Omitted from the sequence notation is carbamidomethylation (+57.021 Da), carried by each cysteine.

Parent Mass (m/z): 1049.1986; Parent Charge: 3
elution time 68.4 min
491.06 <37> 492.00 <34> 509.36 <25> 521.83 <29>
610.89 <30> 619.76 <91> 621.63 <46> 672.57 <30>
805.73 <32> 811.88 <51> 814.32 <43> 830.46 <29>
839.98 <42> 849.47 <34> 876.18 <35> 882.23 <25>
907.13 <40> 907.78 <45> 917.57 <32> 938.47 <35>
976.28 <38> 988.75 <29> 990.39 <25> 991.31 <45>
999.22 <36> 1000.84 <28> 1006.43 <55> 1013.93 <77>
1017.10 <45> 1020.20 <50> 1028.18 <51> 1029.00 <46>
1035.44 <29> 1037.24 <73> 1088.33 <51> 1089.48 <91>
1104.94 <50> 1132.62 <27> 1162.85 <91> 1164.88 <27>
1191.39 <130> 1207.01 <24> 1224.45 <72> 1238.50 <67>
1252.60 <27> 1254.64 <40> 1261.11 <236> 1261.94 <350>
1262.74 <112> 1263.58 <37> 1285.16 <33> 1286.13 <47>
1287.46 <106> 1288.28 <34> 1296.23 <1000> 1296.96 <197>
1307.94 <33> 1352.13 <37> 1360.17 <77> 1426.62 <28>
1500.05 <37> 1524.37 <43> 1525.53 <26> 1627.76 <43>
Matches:
  ELLAKPIGPDDAIDALSSDFTCGSPTAAGKK	99%
Bonds covered: 9 of 30 | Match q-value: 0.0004 | Precursor neutral mass: 3144.574 Da | Order not fixed by the main ion series: E1-A4, P6-I7, P9-D11, A12-D14, A15-S17, S18-S24, T26-K31
What each peak is: 672.57 = y7 | 849.47 = y17 2+ | 999.22 = y20 2+ | 1132.62 = b11-NH3 | 1162.85 = y23 2+ | 1191.39 = y24 2+ | 1286.13 = b25 2+ | 1287.46 = y26-H2O 2+ or y26-NH3 2+ | 1296.23 = y26 2+ | 1360.17 = y27 2+ | 1426.62 = y14

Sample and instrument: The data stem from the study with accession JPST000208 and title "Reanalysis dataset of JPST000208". The sample material stems from Homo sapiens. Enzymatic digestion was performed using trypsin. Instrument used: LTQ Orbitrap Velos. MS2 resolution: low (0.5 m/z tolerance).